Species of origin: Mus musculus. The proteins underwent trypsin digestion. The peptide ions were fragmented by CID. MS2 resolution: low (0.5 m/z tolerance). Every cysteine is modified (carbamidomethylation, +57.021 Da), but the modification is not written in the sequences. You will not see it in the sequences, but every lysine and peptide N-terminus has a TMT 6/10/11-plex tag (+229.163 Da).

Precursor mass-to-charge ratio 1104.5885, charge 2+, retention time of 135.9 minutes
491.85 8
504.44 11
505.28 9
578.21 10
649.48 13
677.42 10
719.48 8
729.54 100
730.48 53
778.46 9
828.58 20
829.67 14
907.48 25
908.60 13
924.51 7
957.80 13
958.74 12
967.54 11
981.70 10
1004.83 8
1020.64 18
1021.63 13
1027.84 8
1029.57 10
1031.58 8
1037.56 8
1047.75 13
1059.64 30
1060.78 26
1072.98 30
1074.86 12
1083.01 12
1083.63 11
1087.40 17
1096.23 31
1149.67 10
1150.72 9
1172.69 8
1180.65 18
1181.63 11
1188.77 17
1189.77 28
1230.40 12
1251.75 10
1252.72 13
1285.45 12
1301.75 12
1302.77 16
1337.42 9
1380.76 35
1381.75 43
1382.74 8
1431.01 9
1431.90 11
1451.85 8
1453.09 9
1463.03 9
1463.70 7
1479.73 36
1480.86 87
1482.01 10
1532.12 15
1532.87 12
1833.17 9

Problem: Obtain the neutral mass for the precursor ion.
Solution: Multiplying (m/z − 1.00728) by 2 gives a neutral mass of 2207.162 Da.

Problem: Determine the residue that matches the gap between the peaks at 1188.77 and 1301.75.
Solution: The gap comes to 112.98. The residue that fits is leucine or isoleucine (L/I), residue mass 113.08.

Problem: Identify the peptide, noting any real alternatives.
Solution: FNSVTELCAEVPQQK
Confidence: 99%
Close rivals: none in contention

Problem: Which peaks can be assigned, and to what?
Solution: 504.44 is y2, 649.48 is a4, 677.42 is b4, 729.54 is y4, 730.48 is y4 iso1, 778.46 is b5, 828.58 is y5, 907.48 is b6, 908.60 is b6 iso1, 1020.64 is b7, 1021.63 is b7 iso1, 1180.65 is b8, 1181.63 is b8 iso1, 1188.77 is y8, 1251.75 is b9, 1301.75 is y9, 1380.76 is b10, 1451.85 is a11, 1479.73 is b11

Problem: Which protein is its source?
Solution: Polypeptide N-acetylgalactosaminyltransferase 4 (Galnt4, O08832), residues 496 to 510.